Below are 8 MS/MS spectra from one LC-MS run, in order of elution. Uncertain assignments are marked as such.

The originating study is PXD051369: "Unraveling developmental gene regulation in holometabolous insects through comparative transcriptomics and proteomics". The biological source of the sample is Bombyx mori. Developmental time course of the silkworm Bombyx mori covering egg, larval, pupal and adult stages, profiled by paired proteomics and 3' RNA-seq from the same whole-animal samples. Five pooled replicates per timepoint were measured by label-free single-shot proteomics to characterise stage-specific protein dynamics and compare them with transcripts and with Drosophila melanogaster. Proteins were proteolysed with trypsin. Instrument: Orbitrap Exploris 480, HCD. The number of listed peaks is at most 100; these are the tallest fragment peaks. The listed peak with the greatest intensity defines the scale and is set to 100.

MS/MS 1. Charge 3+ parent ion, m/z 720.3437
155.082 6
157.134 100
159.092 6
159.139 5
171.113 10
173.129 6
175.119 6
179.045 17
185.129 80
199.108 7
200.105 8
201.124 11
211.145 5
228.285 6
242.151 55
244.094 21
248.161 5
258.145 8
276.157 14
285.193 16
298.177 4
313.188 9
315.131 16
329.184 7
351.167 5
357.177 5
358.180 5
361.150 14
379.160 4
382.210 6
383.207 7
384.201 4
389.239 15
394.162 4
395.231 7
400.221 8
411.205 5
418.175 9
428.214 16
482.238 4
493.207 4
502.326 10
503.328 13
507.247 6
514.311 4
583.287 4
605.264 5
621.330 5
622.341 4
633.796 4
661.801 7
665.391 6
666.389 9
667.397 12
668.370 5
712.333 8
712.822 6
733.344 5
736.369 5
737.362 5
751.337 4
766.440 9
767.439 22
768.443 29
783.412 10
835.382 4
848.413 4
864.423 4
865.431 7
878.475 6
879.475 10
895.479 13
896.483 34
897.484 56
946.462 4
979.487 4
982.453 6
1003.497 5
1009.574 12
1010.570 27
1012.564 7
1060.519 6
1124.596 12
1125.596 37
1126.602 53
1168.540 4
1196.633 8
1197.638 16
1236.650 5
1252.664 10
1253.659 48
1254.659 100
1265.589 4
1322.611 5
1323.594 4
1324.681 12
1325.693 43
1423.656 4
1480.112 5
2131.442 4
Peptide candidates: {"TPSSFTLTGPWFDHTYGSR via the M+2 peak": 0.90}
Labelled peaks: 171.113 a2; 258.145 a3; 712.333 y12++; 199.108 b2; 661.801 y11++; 159.092 immonium W; 982.453 y8; 175.119 y1; 1322.611 y11; 1168.540 y9; 1265.589 y10; 482.238 y4; 1423.656 y12; 583.287 y5; 835.382 y7

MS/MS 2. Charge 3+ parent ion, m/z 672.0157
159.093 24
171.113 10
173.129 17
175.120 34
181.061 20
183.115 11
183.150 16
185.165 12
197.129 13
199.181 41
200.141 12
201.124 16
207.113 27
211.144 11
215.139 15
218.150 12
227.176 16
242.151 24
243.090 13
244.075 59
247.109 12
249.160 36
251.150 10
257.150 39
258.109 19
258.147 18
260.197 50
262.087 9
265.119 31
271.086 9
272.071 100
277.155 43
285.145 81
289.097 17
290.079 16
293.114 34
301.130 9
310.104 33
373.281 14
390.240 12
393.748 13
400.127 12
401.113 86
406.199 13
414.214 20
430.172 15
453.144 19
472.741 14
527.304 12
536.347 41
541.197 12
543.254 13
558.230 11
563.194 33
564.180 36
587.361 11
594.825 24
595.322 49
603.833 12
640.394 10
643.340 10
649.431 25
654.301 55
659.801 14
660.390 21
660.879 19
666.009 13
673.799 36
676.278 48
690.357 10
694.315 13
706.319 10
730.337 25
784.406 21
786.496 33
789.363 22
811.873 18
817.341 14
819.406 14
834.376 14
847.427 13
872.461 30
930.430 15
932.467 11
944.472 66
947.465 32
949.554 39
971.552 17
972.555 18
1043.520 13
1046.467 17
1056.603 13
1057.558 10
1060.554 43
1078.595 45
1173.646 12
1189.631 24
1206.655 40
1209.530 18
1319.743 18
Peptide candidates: {"QC(+57.02)EYLIQEYHIYLLK via the M+1 peak": 0.99}
Labelled peaks: 272.071 b2-NH3; 401.113 b3-NH3; 260.197 y2; 595.322 y9-NH3++; 676.278 b5-H2O; 1078.595 y8; 536.347 y4; 1206.655 y9; 949.554 y7; 564.180 b4-NH3; 673.799 b10-H2O++; 786.496 y6; 563.194 b4-H2O; 649.431 y5; 730.337 b11-H2O++; 1189.631 y9-NH3; 594.825 y9-H2O++; 789.363 b6-H2O; 414.214 int(YHI); 453.144 int(C(+57.02)EY); 1209.530 b9-H2O; 1319.743 y10; 811.873 b12-H2O++; 289.097 b2; 1046.467 b8-H2O; 430.172 int(EYH); 373.281 y3; 406.199 int(EYL); 393.748 y6++; 543.254 int(EYHI); 666.009 parent-NH3+++; 390.240 int(YLI); 603.833 y9++; 400.127 b3-H2O; 558.230 int(QEYH); 271.086 b2-H2O

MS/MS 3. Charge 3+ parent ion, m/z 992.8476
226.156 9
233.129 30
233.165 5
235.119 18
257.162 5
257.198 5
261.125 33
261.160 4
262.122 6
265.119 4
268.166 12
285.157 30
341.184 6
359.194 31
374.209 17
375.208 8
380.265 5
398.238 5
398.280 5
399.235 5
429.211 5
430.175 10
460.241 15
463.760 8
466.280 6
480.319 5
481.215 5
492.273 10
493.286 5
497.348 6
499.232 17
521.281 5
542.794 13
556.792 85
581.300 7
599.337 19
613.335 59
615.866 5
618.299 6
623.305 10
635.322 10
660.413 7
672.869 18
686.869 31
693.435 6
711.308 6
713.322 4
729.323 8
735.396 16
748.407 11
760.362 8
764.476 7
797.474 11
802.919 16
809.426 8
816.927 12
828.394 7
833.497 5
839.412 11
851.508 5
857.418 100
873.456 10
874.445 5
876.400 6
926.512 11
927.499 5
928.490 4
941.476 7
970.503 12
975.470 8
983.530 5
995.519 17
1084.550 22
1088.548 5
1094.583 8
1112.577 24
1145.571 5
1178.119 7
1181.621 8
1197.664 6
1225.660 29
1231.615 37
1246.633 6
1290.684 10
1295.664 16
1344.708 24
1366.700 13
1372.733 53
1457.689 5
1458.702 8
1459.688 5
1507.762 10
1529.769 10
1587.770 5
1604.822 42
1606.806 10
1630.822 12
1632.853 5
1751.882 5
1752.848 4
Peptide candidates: {"K(+57.02)VLVYHEGELFPYLFNIPHYTPDK": 0.45, "(+57.02)-KVLVYHEGELFPYLFNIPHYTPDK": 0.30}
Labelled peaks under the best match: 857.418 y7; 556.792 b9++; 613.335 b10++; 1372.733 b11; 1604.822 y13; 1231.615 y10; 261.125 int(PY); 359.194 y3; 686.869 b11++; 233.129 int(PY-CO); 1225.660 b10; 1112.577 b9; 1344.708 y11; 1084.550 y9; 235.119 int(PH); 995.519 b16-NH3++; 499.232 int(PHYT); 374.209 int(PYL); 735.396 b12++; 802.919 y13++; 460.241 y4; 268.166 b2-NH3; 816.927 b13++; 970.503 y8; 797.474 b6; 839.412 y7-H2O; 926.512 b7; 748.407 int(PYLFNI); 492.273 b8++; 623.305 y5; 430.175 int(YHE); 1507.762 y12; 635.322 int(PYLFN); 760.362 y6; 463.760 b7++; 660.413 b5; 711.308 int(PHYTPD); 341.184 y3-H2O; 1197.664 a10; 497.348 b4; 262.122 int(FN); 257.198 a2; 480.319 b4-NH3; 1751.882 y14; 1632.853 b13; 983.530 b8; 1587.770 y13-NH3; 233.165 int(LF-CO); 429.211 y7++; 380.265 b3-H2O; 521.281 int(LFPY); 399.235 b6++; 398.280 b3; 265.119 int(YT); 261.160 int(LF)

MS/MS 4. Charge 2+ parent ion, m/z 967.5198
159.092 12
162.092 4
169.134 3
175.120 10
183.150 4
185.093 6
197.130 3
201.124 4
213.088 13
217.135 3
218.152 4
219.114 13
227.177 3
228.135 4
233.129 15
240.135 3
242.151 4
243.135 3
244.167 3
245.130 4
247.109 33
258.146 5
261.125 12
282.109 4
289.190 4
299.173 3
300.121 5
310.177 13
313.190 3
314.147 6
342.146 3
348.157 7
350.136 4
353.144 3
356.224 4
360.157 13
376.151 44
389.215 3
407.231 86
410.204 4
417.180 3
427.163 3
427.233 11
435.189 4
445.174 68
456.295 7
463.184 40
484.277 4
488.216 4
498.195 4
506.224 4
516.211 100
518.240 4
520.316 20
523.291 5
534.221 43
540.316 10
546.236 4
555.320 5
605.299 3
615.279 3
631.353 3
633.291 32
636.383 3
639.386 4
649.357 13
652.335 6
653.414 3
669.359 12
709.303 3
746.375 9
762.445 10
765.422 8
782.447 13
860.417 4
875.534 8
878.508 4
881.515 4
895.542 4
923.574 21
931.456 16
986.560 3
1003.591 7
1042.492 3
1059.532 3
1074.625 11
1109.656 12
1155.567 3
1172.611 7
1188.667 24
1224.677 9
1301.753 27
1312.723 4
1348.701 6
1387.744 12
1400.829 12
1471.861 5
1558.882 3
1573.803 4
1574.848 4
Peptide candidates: {"(+26.02)-YGESAVLNAQLIEIPYK": 0.90}
Labelled peaks: 516.211 b5-H2O; 407.231 y3; 445.174 b4-H2O; 376.151 b3; 534.221 b5; 463.184 b4; 247.109 b2; 633.291 b6; 1301.753 y11; 1188.667 y10; 520.316 y4; 931.456 b9; 233.129 int(PY-CO); 310.177 y2; 649.357 y5; 219.114 a2; 261.125 int(PY); 1400.829 y12; 427.233 int(LNAQ); 1074.625 y9; 762.445 y6; 746.375 b7; 875.534 y7; 1003.591 y8; 348.157 a3; 314.147 int(NAQ); 258.146 int(SAV); 1471.861 y13; 506.224 a5; 484.277 int(QLIE); 435.189 a4; 162.092 a1; 242.151 int(QL); 860.417 b8; 228.135 int(LN); 313.190 int(AQL); 605.299 a6; 240.135 int(SAV-H2O); 299.173 int(LNA); 243.135 int(IE); 615.279 b6-H2O; 986.560 y8-NH3; 1042.492 b10-NH3; 227.177 int(LI); 1558.882 y14; 631.353 y5-H2O; 1155.567 b11-NH3

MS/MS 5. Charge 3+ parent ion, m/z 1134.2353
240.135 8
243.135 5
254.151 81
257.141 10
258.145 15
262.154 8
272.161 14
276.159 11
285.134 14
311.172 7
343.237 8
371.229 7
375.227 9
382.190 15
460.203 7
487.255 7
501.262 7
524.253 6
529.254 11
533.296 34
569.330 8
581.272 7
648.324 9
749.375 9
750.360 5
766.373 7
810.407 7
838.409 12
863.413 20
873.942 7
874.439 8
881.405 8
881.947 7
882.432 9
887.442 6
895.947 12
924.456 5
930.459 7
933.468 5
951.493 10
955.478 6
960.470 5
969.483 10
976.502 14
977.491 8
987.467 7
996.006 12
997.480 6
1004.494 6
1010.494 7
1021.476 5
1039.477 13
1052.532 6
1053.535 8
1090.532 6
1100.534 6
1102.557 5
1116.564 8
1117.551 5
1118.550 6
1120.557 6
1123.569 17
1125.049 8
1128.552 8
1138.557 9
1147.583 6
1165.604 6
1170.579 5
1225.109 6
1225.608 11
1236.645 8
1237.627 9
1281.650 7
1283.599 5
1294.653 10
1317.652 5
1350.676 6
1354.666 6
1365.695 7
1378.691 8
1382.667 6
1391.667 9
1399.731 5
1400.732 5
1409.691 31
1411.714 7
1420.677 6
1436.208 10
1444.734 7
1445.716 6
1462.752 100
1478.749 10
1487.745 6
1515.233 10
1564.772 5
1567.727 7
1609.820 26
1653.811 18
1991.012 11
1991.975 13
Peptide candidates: {"ATVVGTN(+0.98)GHITIEDPFHFPEIFINTDGTVEK via the M+1 peak": 0.90}
Labelled peaks: 1462.752 y13; 254.151 b3-H2O; 533.296 y5; 1409.691 b14; 1609.820 y14; 863.413 y8; 1653.811 b16; 1123.569 y10; 258.145 y2-H2O; 382.190 int(PFH); 272.161 b3; 976.502 y9; 285.134 int(FH); 895.947 b17++; 838.409 b9; 996.006 y17++; 276.159 y2; 1991.012 y17; 1225.608 y21++ isotope; 257.141 int(FH-CO); 969.483 b18++; 951.493 b10; 1294.653 b13; 1515.233 y27++; 1436.208 y25++; 648.324 y6; 749.375 y7; 1391.667 b14-H2O; 375.227 y3; 1053.535 y18++; 874.439 y15++ isotope; 343.237 a4; 1378.691 y24++; 1236.645 y11; 1281.650 y22++; 371.229 b4; 487.255 int(FPEI); 873.942 y15++; 1365.695 y12; 1444.734 y13-H2O; 887.442 b17-NH3++; 1225.109 y21++; 1445.716 y13-NH3; 1052.532 b11; 1564.772 y28++; 1317.652 b24-NH3++; 243.135 int(IE); 960.470 b18-H2O++

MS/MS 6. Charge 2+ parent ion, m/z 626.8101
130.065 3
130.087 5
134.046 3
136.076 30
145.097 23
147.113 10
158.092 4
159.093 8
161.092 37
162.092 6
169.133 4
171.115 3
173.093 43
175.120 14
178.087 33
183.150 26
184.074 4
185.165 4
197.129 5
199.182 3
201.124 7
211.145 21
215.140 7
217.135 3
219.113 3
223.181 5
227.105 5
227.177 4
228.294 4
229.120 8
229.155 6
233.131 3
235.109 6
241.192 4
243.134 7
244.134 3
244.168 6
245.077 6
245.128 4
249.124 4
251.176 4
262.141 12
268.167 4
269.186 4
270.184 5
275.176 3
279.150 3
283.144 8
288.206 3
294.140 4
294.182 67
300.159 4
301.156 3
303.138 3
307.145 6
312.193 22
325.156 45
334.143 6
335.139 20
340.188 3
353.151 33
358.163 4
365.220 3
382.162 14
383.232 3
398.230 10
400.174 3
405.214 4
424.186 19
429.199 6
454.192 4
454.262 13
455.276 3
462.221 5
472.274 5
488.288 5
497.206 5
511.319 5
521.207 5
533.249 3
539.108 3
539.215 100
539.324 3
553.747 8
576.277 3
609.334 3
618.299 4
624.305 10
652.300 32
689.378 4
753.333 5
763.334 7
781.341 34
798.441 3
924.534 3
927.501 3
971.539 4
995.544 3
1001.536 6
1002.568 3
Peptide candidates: {"(+42.01)-YFADLEPLTAA": 0.90}
Labelled peaks: 539.215 b4; 294.182 int(PLT-H2O); 325.156 a2; 173.093 int(TA); 161.092 y2; 781.341 b6; 178.087 a1; 353.151 b2; 652.300 b5; 136.076 immonium Y; 183.150 int(PL-CO); 145.097 int(TA-CO); 312.193 int(PLT); 211.145 int(PL); 335.139 b2-H2O; 424.186 b3; 454.262 y5-H2O; 262.141 y3; 624.305 a5; 229.120 int(DL); 201.124 int(DL-CO); 215.140 int(LT); 763.334 b6-H2O; 243.134 int(LE); 334.143 int(FAD); 429.199 int(ADLE); 521.207 b4-H2O; 197.129 int(LT-H2O); 472.274 y5; 227.105 int(EP); 300.159 int(ADL); 618.299 parent-NH3++; 358.163 int(DLE); 340.188 int(LEP); 219.113 int(FA); 383.232 int(PLTA)

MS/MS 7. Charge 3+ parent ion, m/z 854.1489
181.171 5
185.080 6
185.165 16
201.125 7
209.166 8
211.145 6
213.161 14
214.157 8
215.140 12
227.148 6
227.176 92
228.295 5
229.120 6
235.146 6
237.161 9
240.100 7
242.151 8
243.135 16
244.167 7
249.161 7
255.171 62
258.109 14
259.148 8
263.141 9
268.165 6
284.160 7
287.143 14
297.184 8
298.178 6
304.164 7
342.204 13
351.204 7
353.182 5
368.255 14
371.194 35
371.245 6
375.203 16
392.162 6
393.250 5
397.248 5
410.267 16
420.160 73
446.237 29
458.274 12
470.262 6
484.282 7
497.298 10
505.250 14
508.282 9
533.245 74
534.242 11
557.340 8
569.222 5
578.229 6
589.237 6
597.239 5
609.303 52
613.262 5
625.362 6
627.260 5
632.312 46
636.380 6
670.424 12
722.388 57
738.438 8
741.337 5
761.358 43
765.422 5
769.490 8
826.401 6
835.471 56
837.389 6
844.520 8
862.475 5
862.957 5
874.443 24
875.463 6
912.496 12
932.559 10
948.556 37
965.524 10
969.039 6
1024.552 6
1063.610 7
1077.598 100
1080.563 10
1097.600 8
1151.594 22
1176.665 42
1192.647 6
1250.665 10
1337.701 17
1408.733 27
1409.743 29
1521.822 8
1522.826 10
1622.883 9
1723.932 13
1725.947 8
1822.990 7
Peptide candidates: {"(+42.01)-LVLEQIVTTIASVADTVEKDFVK": 0.80}
Labelled peaks: 227.176 a2; 255.171 b2; 371.194 int(LEQ); 1409.743 y13 isotope; 1408.733 y13; 1151.594 y10; 1337.701 y12; 368.255 b3; 342.204 int(VLE); 1723.932 y16; 1522.826 y14 isotope; 1080.563 y9; 1250.665 y11; 965.524 y8; 497.298 b4; 508.282 y4; 1622.883 y15; 237.161 b2-H2O; 738.438 b6; 1521.822 y14; 484.282 int(LEQI); 1822.990 y17; 636.380 y5; 625.362 b5; 470.262 int(VLEQ); 765.422 y6; 862.475 y16++; 353.182 int(LEQ-H2O); 393.250 y3

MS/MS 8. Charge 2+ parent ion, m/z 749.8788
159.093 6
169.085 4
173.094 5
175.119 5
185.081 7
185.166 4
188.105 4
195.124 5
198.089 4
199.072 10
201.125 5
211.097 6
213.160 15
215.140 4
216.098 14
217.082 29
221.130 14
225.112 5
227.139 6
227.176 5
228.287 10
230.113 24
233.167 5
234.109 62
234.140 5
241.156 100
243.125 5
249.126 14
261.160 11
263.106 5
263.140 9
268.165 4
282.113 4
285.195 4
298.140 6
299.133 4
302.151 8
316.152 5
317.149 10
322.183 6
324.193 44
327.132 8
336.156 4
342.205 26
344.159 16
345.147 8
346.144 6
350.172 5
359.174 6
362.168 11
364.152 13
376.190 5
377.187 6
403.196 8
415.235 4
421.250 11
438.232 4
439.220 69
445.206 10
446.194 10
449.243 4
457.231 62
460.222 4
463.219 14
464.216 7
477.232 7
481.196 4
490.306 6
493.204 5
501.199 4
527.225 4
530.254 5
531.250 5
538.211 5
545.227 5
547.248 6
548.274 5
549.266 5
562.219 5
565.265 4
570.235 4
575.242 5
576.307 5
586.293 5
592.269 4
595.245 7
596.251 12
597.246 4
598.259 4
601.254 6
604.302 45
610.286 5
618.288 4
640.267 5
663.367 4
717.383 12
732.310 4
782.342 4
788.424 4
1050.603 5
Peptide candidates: {"(+27.99)-IVTDFLATFTQSQ": 0.90}
Labelled peaks: 241.156 b2; 439.220 b4-H2O; 457.231 b4; 234.109 y2; 604.302 b5; 324.193 b3-H2O; 217.082 y2-NH3; 342.205 b3; 230.113 int(TQ); 344.159 y3-H2O; 213.160 a2; 249.126 int(TF); 221.130 int(TF-CO); 463.219 y4; 216.098 y2-H2O; 364.152 int(TDF); 717.383 b6; 362.168 y3; 261.160 int(FL); 317.149 int(TQS); 445.206 y4-H2O; 446.194 y4-NH3; 345.147 y3-NH3; 464.216 int(FTQS); 298.140 int(VTD-H2O); 346.144 int(TDF-H2O); 359.174 int(FTQ-H2O); 377.187 int(FTQ); 610.286 y5; 576.307 a5; 376.190 int(DFL); 586.293 b5-H2O; 233.167 int(FL-CO); 201.125 int(VT); 173.094 int(AT); 316.152 int(VTD); 263.106 int(DF); 350.172 int(TFT); 592.269 y5-H2O; 788.424 b7